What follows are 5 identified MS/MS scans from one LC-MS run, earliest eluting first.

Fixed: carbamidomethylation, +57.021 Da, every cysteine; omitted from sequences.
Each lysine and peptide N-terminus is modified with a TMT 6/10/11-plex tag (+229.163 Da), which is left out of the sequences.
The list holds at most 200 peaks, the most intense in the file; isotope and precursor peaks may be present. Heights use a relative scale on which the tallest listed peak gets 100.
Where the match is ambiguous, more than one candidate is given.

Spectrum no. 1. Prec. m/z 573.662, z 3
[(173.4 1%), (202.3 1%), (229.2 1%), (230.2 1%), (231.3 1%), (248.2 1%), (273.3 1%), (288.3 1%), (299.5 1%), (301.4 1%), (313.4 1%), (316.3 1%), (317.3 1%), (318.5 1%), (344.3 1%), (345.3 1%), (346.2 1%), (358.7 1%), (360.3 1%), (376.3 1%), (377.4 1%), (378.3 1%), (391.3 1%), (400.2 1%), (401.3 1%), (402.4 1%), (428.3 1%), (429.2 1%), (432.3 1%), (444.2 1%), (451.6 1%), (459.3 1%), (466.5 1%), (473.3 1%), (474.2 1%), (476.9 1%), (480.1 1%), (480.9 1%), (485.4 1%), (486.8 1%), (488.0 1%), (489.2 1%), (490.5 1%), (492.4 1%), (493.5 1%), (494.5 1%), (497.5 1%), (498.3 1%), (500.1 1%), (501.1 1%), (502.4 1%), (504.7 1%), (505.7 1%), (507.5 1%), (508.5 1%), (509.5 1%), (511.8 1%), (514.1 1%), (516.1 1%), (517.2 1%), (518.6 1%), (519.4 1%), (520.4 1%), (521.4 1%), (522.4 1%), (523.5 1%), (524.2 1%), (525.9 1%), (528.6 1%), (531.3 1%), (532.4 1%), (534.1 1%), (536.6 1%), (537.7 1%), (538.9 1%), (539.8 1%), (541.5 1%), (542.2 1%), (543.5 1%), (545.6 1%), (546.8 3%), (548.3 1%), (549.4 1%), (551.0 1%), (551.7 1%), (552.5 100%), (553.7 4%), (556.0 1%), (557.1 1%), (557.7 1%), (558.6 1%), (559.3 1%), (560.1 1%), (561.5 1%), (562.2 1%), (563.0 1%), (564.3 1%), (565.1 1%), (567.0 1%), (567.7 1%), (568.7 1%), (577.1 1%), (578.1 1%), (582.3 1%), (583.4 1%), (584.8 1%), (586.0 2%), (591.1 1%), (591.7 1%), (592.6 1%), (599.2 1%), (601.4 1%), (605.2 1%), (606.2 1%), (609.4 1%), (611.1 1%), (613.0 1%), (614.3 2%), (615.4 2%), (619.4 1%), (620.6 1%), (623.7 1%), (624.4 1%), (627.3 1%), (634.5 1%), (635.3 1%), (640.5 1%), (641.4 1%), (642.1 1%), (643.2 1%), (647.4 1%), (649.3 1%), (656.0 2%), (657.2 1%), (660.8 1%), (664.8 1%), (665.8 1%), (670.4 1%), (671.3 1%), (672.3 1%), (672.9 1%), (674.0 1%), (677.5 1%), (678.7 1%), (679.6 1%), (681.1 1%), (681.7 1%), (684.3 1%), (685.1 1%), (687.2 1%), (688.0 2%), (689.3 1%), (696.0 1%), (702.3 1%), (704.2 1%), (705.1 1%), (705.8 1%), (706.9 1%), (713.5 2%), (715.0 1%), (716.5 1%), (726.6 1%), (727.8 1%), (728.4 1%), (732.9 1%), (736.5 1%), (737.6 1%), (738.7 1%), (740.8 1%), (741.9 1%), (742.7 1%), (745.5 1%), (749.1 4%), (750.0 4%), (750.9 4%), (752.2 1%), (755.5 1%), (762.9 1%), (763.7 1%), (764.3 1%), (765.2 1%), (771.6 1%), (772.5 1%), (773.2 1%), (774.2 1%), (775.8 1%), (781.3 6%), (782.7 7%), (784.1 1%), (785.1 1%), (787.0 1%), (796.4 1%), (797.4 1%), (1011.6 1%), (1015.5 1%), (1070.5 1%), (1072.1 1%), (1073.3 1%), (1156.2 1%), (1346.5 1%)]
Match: DM[+15.9949]GPPKENK (probable, 90%)
Modified residues: oxidation on M2
Molecular formula: C66[13C]12H130N15[15N]3O22S
Neutral mass: 1717.964 Da
Peak labels: 688.0 y8++

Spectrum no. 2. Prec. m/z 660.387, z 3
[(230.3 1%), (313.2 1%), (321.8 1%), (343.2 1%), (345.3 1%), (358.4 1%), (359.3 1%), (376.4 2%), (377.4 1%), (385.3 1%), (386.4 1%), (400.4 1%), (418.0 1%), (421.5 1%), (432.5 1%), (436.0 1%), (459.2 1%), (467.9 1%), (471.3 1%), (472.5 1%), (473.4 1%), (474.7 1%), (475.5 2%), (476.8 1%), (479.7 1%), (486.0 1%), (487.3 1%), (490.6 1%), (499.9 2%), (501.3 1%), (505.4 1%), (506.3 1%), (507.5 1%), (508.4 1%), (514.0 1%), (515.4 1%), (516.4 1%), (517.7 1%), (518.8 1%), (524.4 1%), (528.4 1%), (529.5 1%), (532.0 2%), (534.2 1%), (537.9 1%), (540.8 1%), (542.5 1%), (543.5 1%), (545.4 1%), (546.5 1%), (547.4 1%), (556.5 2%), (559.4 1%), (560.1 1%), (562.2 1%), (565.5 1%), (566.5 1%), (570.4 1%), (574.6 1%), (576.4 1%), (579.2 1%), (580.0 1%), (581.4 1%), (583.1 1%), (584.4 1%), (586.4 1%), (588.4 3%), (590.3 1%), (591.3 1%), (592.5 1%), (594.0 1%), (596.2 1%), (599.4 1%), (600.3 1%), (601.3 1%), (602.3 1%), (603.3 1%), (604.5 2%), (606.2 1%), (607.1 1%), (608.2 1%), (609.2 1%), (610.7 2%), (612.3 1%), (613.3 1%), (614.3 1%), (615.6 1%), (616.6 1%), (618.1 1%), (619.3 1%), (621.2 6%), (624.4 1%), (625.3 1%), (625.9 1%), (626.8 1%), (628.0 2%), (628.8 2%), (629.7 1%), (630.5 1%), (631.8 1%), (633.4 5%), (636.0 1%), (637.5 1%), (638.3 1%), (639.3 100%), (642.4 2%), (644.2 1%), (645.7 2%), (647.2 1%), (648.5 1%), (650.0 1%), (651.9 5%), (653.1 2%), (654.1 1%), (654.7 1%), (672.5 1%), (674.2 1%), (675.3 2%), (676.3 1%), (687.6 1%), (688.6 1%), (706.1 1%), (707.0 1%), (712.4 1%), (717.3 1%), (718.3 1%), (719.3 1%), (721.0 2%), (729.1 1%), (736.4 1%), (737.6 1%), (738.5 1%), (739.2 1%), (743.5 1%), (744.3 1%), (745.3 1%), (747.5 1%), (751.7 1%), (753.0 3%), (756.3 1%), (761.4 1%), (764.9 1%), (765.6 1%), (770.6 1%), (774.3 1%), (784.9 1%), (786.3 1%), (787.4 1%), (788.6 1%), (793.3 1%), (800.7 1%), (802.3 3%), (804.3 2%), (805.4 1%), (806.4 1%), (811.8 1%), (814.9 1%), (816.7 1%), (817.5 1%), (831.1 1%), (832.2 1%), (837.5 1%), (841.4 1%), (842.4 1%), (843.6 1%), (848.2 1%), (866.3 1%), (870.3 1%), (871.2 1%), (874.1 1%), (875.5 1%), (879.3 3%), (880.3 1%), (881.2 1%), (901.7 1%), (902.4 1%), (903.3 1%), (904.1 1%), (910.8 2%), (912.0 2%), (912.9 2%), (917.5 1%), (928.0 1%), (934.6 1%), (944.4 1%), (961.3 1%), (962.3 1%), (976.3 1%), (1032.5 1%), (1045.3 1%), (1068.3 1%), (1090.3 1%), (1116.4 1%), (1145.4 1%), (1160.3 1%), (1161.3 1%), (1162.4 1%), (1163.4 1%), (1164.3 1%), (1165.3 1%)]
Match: M[+15.9949]KEAQLEAEVK (probable, 90%)
Modified residues: oxidation on M1
Molecular formula: C78[13C]12H154N17[15N]3O26S
Neutral mass: 1978.139 Da
Peak labels: 376.4 y1 | 377.4 y1 M+1 | 532.0 b5++ | 588.4 b6++ | 604.5 y3 | 753.0 b9++ | 802.3 y10++

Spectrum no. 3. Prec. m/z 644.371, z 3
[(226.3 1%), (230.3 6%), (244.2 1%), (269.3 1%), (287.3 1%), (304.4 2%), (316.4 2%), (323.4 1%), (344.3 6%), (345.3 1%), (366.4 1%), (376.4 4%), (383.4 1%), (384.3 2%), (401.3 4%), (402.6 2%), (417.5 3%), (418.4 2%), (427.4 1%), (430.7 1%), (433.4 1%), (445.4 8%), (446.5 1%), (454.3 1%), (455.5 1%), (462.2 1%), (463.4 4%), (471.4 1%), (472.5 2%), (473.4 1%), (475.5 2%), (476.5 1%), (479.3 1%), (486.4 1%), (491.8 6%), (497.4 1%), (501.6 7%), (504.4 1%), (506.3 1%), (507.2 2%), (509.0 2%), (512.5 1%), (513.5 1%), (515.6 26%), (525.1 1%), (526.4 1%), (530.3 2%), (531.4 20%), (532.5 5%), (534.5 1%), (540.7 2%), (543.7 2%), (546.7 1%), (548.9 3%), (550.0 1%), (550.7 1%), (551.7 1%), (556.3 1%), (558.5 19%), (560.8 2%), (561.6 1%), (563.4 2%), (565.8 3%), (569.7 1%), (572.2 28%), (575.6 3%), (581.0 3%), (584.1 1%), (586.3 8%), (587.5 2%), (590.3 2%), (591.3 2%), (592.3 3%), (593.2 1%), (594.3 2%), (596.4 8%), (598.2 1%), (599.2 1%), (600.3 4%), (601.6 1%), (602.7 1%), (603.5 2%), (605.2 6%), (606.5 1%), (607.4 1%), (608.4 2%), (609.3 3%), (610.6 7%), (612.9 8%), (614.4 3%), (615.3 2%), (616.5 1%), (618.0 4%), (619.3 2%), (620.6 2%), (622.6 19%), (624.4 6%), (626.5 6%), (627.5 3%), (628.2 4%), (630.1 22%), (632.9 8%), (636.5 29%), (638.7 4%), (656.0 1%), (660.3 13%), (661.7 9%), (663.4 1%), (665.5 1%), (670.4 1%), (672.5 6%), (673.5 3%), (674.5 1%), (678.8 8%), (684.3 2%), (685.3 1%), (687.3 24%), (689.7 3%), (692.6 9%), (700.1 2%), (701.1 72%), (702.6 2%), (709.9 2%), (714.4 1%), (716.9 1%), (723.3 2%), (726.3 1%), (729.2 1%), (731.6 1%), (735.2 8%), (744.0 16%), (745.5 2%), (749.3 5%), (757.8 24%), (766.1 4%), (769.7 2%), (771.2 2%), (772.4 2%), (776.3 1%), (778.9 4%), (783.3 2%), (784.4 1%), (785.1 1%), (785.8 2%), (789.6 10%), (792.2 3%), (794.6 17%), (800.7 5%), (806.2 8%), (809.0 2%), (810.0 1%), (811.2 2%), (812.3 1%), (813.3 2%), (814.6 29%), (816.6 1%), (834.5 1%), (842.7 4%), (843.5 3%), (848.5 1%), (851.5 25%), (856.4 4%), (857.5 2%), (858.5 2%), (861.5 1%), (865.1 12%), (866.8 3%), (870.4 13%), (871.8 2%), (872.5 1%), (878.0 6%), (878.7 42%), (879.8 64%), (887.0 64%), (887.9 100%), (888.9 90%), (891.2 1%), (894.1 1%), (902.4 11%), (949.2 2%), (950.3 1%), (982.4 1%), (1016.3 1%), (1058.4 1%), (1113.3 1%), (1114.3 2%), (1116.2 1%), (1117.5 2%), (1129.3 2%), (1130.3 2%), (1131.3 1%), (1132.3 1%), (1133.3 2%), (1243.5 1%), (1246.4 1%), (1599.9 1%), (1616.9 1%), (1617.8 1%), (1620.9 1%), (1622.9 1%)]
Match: NTINKLEELNER (secure, 99%)
Modified residues: only the fixed ones
Molecular formula: C77[13C]8H145N21[15N]2O27
Neutral mass: 1930.091 Da
Peak labels: 344.3 b1 | 401.3 y3-NH3 | 417.5 a2 | 445.4 b2 | 446.5 b2 M+1 | 515.6 b5++ | 531.4 y4 | 532.5 y4 M+1 | 558.5 b3 | 572.2 b6++ | 636.5 b7++ | 638.7 p-H2O+++ | 660.3 y5 | 672.5 b4 | 673.5 b4 M+1 | 678.8 y9-H2O++ or y9-NH3++ | 687.3 y9++ | 701.1 b8++ | 735.2 y10-H2O++ | 744.0 y10++ | 757.8 b9++ | 789.6 y6 | 794.6 y11++ | 814.6 b10++ | 870.4 b11-H2O++ | 878.7 b11++ | 902.4 y7

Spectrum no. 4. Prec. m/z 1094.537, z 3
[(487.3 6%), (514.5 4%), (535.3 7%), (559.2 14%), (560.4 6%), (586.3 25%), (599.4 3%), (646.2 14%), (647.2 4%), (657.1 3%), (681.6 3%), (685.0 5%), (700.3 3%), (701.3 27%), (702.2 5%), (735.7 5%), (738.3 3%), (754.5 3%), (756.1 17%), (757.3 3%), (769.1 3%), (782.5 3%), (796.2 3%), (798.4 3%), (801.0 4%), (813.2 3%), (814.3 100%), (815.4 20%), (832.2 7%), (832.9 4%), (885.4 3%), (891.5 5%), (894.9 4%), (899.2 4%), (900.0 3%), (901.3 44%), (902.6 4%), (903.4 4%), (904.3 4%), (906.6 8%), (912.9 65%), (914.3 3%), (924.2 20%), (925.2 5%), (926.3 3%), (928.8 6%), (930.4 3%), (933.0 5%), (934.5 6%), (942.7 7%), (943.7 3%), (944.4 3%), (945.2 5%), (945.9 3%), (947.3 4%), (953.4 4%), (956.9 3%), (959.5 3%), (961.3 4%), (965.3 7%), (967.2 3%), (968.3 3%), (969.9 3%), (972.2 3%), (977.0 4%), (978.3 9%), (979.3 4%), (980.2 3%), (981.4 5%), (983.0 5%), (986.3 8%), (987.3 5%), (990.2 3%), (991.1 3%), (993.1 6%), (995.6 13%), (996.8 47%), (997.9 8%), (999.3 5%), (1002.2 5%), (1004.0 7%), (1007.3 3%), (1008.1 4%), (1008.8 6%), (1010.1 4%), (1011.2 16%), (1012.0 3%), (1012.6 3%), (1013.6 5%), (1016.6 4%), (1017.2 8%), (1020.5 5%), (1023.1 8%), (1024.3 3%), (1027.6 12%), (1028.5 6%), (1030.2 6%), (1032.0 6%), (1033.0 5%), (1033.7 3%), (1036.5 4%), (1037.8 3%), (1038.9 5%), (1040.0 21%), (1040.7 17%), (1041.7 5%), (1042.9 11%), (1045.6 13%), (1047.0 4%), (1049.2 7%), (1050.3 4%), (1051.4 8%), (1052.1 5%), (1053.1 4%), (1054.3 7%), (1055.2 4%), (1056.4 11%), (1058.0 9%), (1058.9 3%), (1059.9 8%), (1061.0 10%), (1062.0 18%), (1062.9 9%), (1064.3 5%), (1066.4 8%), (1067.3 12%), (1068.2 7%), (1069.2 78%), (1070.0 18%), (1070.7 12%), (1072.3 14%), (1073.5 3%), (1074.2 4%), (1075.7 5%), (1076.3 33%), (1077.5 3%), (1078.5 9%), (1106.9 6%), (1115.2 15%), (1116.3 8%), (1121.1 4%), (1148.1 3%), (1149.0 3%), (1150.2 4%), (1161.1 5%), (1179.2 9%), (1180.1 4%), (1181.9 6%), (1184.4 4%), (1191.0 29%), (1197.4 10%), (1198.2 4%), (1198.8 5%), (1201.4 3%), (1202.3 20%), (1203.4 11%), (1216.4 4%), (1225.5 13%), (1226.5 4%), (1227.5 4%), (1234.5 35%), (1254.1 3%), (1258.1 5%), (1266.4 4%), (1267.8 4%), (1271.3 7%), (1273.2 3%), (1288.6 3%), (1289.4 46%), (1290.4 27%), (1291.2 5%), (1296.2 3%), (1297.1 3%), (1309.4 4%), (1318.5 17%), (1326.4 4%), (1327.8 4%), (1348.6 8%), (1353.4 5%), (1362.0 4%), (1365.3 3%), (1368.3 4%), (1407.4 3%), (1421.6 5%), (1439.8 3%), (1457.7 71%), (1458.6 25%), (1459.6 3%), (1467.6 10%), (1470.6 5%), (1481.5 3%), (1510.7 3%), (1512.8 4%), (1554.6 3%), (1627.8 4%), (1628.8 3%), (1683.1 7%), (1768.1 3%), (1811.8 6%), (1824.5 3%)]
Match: ASVVDPSTESSPAPQEGSEQPASPASPLSSR (secure, 99%)
Modified residues: only the fixed ones
Molecular formula: C134[13C]4H222N37[15N]O54
Neutral mass: 3280.589 Da
Peak labels: 559.2 y5 | 586.3 b4 | 646.2 y6 | 647.2 y6 M+1 | 701.3 b5 | 702.2 b5 M+1 | 814.3 y8 | 815.4 y8 M+1 | 885.4 b7 | 901.3 y9 | 906.6 b16++ | 912.9 y18++ | 978.3 b18++ | 996.8 y20++ | 1040.7 y21++ | 1042.9 b19++ | 1051.4 y11-H2O | 1069.2 y11 | 1191.0 b22++ | 1197.4 y12 | 1202.3 b10 | 1203.4 b10 M+1 | 1225.5 b23-H2O++ | 1234.5 b23++ | 1289.4 b11 | 1290.4 b11 M+1 | 1318.5 b25++ | 1326.4 y13 | 1348.6 y27++ | 1457.7 b13 | 1458.6 b13 M+1 | 1467.6 b28++ | 1470.6 y15 | 1811.8 b16

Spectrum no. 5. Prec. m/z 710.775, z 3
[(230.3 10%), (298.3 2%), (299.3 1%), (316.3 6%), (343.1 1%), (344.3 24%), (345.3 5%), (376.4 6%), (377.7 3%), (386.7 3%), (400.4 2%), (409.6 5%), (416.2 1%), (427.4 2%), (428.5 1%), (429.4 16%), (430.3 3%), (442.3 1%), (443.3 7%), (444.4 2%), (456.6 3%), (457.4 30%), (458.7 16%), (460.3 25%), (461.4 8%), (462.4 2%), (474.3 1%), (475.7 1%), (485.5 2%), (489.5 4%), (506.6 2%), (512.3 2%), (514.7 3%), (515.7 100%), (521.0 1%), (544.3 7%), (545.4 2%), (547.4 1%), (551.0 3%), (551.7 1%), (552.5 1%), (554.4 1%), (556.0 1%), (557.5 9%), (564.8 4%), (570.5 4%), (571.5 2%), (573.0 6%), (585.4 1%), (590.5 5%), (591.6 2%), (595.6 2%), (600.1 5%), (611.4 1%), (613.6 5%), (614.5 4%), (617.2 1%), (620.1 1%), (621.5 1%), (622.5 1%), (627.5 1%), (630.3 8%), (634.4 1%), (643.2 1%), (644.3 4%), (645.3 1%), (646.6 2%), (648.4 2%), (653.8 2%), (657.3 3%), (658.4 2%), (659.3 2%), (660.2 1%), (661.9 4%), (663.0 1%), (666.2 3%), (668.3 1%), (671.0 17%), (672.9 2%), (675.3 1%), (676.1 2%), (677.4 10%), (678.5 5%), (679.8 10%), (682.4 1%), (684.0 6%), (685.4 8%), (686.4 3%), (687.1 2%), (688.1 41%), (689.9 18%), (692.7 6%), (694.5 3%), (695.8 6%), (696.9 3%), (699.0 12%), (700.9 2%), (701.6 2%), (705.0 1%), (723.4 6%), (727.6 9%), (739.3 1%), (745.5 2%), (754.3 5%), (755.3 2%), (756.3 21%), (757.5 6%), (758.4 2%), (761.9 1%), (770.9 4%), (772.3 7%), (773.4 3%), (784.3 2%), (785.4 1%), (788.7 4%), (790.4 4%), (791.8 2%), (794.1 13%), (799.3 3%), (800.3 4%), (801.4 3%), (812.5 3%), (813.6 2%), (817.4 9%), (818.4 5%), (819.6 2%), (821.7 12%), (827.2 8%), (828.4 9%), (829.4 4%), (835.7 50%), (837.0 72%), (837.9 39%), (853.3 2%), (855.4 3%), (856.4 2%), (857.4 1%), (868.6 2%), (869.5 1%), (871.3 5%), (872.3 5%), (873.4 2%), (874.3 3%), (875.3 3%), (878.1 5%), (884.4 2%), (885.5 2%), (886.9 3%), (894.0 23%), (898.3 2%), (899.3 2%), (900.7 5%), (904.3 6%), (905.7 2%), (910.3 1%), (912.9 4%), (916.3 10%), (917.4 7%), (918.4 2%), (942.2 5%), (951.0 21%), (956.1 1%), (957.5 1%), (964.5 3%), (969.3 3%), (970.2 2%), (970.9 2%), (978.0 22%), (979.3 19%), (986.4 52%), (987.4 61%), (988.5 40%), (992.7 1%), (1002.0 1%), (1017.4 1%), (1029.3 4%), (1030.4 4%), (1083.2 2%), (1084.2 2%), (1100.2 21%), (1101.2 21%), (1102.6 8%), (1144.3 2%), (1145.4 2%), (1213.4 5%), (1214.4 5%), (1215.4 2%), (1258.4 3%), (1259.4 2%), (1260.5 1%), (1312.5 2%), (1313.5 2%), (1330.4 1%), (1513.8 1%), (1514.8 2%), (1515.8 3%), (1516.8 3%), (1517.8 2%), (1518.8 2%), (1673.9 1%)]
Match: NLSPDKINLSTLK (secure, 99%)
Modified residues: only the fixed ones
Molecular formula: C87[13C]12H171N20[15N]3O27
Neutral mass: 2129.303 Da
Peak labels: 316.3 a1 | 344.3 b1 | 376.4 y1 | 429.4 a2 | 457.4 b2 | 489.5 y2 | 544.3 b3 | 545.4 b3 M+1 | 557.5 b6++ | 590.5 y3 | 591.6 y3 M+1 | 671.0 b8++ | 677.4 y4 | 678.5 y4 M+1 | 688.1 y8++ | 727.6 b9++ | 756.3 b5 | 757.5 b5 M+1 | 794.1 y10++ | 821.7 b11++ | 878.1 b12++ | 894.0 y12++

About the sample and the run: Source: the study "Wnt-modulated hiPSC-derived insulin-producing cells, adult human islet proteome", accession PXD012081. In terms of species, the sample is from Homo sapiens. Conditions of this sample: run type: fraction series; material: hiPSC-derived pancreatic endocrine cells and adult pancreatic islets (mixed in TMT pool); extract: basic pH reversed-phase peptide fraction. The proteins were cleaved with trypsin. Mass spectrometer: Orbitrap Fusion. Fragmentation method: CID. Fragment tolerance: 0.5 m/z.